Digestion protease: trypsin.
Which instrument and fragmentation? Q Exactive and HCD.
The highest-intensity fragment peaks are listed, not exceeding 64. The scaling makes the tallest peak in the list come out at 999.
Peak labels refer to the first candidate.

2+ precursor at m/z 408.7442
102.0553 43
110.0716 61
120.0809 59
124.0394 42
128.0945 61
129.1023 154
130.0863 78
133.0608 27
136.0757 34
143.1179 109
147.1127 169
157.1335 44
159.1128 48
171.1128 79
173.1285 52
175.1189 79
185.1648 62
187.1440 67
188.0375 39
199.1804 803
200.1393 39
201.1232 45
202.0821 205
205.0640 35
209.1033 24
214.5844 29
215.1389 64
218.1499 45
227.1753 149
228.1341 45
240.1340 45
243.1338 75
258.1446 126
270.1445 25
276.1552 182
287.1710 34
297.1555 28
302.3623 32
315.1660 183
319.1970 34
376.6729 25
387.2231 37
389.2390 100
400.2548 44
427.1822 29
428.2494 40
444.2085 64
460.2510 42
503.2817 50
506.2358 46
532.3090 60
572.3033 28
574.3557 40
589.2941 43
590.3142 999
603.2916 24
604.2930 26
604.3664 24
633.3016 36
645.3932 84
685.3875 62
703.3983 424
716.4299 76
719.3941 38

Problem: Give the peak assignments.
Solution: 147.1127 [y1 +K], 276.1552 [y2 +E], 389.2390 [y3 +I], 503.2817 [y4 +N], 590.3142 [y5 +S], 703.3983 [y6 +L], 227.1753 [b2 +LL], 428.2494 [b4 +SN], 129.1023 [y1-H2O], 130.0863 [y1-NH3], 258.1446 [y2-H2O], 572.3033 [y5-H2O], 685.3875 [y6-H2O], 199.1804 [a2], 400.2548 [a4], 173.1285 [int LS-CO], 200.1393 [int NI-CO], 201.1232 [int LS], 202.0821 [int SN], 215.1389 [int IE-CO], 228.1341 [int NI], 243.1338 [int IE], 297.1555 [int LSN-H2O], 315.1660 [int LSN], 444.2085 [int SNIE], 102.0553 [E immonium]

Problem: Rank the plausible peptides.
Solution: LLSNIEK (almost certain)

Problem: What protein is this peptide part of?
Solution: Dot/Icm T4SS effector PpeB (ppeB, A0A128U062), residues 230 to 236 (shared; other genes: 4).